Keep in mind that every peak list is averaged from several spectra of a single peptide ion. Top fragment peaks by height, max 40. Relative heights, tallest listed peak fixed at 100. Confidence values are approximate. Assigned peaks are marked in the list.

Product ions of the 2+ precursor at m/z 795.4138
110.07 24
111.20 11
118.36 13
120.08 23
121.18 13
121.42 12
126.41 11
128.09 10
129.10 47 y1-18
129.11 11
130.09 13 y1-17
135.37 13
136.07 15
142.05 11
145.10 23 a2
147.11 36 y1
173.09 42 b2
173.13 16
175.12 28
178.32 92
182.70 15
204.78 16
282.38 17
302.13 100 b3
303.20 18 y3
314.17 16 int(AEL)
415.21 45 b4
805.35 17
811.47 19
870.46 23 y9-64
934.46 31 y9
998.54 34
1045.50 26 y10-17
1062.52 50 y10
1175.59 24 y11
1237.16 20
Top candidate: TAELIQADM(ox)AQVGVK [secure]
Elemental formula: C67H116N18O24S | Theoretical neutral mass: 1588.8131 Da

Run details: Derived from Escherichia coli. Fragmentation used: HCD.